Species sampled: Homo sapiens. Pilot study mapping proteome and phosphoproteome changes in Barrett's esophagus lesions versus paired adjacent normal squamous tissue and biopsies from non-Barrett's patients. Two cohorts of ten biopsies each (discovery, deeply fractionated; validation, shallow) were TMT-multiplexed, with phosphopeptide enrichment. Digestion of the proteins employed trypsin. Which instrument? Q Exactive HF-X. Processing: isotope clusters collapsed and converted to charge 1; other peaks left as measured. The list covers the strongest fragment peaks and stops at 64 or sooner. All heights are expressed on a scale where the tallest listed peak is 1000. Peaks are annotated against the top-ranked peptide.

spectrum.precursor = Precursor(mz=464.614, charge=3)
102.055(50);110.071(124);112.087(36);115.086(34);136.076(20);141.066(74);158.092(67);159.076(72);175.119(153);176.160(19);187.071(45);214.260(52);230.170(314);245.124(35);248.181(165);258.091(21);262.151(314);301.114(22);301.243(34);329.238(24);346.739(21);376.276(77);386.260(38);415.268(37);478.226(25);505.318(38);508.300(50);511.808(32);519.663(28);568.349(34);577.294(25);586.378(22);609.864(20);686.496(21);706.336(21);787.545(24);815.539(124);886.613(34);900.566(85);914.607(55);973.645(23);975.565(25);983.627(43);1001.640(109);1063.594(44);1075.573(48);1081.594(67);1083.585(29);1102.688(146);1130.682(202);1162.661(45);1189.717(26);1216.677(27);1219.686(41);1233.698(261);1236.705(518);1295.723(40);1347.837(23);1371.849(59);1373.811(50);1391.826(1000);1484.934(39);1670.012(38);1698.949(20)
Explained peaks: 175.12 -> y1 +R, 262.15 -> y2 +S, 478.23 -> y4 +SE, 577.29 -> y5 +V, 706.34 -> y6 +E, 1063.59 -> y7 +K[TMT6plex], 329.24 -> b1 +[TMT6plex]-V, 686.50 -> b2 +K[TMT6plex], 815.54 -> b3 +E, 914.61 -> b4 +V, 1001.64 -> b5 +S, 1130.68 -> b6 +E, 158.09 -> y1-NH3, 245.12 -> y2-NH3, 983.63 -> b5-H2O, 301.24 -> a1, 787.55 -> a3, 886.61 -> a4, 973.65 -> a5, 1102.69 -> a6, 1391.83 -> prec, 586.38 -> int. K[TMT6plex]EV, 102.06 -> imm. E, 112.09 -> imm. R-NH3, 230.17 -> cleaved tag
Putative IDs:
1. [TMT6plex]-VK[TMT6plex]EVSESR: firm
PTMs: a TMT 6/10/11-plex tag on the N-terminus and a TMT 6/10/11-plex tag on K2 | Elemental formula: C54[13C]8H108N14[15N]2O19 | Calculated monoisotopic mass: 1390.8186 Da | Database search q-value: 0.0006 | Source protein: BRCA1-A complex subunit RAP80 (UIMC1, Q96RL1) | Protein positions: 8-15 | Organism: Homo sapiens | Precursor neutral mass: 1390.820 Da